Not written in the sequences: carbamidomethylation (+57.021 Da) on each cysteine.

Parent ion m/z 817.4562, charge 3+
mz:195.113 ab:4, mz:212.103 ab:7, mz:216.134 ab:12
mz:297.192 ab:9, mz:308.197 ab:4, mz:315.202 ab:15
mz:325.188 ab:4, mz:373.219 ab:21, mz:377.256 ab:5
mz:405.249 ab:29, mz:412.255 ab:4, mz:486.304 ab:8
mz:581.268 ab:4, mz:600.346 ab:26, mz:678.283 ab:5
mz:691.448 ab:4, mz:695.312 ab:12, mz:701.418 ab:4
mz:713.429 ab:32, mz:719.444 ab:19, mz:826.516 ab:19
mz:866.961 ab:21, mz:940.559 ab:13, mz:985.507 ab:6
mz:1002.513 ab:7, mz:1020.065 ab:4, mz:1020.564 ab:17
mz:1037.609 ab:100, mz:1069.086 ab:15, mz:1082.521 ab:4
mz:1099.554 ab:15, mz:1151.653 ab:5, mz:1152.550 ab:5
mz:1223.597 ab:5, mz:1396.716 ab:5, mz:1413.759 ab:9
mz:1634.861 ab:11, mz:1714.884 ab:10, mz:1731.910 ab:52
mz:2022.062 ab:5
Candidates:
1) SKVPPPLPPTGNNNPNLLNLPTR | 99%
PTMs: none
Calculated mass: 2449.3441 Da
Intensity explained: 78%
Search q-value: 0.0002
Termini: one end was not made by the enzyme
Stretches of unproven order: S1-K2, P5-L7, P9-N13, P21-R23
Assigned peaks:
internal-PP 195.113
internal-NP 212.103
b2+ 216.134
b3-H2O+ 297.192
internal-PPL 308.197
b3+ 315.202
internal-PNL 325.188
y3+ 373.219
y7-NH3++ 405.249
b4+ 412.255
y4+ 486.304
internal-PPTGNN 581.268
y5+ 600.346
a7+ 691.448
y6+ 713.429
b7+ 719.444
y7+ 826.516
y8+ 940.559
y9+ 1037.609
y10+ 1151.653
b14-NH3+ 1396.716
b14+ 1413.759
y15+ 1634.861
y16-NH3+ 1714.884
y16+ 1731.910
y19-NH3+ 2022.062

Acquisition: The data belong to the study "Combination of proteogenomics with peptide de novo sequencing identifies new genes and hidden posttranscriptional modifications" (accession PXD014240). The sample originates from Sordaria macrospora. Conditions of this sample: strain: R19027 (wild type); genotype: wild type; genome: PRJNA391581; material: mycelium; time: 7 days; medium: BMM liquid medium; method: trypsin digestion, pH 8. Digestion protease: trypsin.